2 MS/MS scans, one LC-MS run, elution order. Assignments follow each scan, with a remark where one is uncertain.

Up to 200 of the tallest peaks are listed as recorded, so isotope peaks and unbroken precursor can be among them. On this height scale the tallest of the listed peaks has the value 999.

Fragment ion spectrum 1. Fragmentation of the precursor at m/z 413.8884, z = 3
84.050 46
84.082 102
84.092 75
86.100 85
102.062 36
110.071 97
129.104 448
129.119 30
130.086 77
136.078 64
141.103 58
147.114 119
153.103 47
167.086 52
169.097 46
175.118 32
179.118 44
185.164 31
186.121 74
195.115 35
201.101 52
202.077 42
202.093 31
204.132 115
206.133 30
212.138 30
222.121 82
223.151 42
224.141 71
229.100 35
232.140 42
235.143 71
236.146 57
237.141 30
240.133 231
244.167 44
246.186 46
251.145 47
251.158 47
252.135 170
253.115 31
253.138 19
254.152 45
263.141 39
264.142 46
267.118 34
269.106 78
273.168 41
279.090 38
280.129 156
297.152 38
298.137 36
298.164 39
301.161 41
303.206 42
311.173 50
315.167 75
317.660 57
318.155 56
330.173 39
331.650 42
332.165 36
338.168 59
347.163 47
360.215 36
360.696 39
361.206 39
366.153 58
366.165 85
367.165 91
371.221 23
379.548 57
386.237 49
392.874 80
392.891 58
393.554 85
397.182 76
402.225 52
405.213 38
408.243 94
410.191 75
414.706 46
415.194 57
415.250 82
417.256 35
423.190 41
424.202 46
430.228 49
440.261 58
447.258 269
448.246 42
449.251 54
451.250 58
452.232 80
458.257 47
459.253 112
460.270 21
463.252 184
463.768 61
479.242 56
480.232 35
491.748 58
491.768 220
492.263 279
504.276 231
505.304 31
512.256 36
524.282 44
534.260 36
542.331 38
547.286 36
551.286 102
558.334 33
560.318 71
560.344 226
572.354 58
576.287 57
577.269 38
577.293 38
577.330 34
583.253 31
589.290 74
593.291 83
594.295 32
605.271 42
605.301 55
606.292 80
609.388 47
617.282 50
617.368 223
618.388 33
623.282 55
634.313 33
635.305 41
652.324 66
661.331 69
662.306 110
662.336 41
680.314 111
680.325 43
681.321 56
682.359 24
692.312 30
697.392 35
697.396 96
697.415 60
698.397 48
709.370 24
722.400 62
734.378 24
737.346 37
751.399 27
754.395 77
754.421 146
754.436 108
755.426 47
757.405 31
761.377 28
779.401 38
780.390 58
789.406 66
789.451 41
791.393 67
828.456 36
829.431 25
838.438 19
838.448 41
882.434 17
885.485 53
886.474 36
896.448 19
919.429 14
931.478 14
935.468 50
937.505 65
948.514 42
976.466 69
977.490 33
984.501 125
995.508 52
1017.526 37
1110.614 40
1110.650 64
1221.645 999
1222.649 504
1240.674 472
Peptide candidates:
* EKPMH(+57.02)ISNVK (confidence 60%)
* other (confidence 40%)
Identified fragments: 147.114 y1 | 246.186 y2 | 447.258 y4 | 560.344 y5 | 754.421 y6 | 491.768 y8++ | 1110.614 y9 | 680.314 b5 | 547.286 b9++ | 129.104 y1-H2O | 130.086 y1-NH3 | 430.228 y4-NH3 | 542.331 y5-H2O | 240.133 b2-H2O | 338.168 b3-NH3 | 169.097 b3-H2O++ | 662.306 b5-H2O | 976.466 b8-H2O | 652.324 a5 | 84.082 Imm-K-NH3 | 110.071 Imm-H | 681.321 b5 isotope | 755.426 y6 isotope

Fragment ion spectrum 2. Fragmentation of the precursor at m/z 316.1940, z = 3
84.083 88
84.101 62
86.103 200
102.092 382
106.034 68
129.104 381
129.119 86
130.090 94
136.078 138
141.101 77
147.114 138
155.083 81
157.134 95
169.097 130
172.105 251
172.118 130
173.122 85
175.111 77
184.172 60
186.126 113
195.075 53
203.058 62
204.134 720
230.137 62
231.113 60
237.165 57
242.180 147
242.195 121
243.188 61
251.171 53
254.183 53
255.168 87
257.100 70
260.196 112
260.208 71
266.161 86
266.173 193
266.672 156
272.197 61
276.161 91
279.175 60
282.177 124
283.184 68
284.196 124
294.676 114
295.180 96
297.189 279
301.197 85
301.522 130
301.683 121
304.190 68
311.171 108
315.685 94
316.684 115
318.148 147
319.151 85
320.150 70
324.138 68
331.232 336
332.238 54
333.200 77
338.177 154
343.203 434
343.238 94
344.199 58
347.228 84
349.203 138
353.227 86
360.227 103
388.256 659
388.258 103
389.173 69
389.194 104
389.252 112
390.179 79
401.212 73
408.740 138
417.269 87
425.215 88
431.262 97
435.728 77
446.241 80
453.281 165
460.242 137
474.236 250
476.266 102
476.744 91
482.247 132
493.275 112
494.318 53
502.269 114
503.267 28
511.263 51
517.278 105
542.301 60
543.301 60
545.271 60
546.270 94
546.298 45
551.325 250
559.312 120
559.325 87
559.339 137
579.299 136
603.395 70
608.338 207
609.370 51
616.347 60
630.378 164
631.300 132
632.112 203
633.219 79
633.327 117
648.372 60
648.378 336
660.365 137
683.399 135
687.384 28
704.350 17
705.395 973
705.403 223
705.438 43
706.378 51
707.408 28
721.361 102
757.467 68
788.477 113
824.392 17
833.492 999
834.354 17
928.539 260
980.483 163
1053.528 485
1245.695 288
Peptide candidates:
* (+57.02)-LKPGYAIK (confidence 45%)
* LK(+57.02)PGYAIK (confidence 10%)
* other (confidence 45%)
Too few site-determining ions to place the modification firmly.
Identified fragments for the leading candidate: 147.114 y1 | 260.196 y2 | 331.232 y3 | 551.325 y5 | 276.161 y5++ | 648.378 y6 | 453.281 b4 | 616.347 b5 | 687.384 b6 | 344.199 b6++ | 282.177 b2-NH3 | 141.101 b2-H2O++ | 136.078 Imm-Y | 332.238 y3 isotope

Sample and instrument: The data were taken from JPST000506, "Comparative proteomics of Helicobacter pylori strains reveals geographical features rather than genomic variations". Recorded for this sample: organism: Helicobacter pylori. Protein cleavage by trypsin.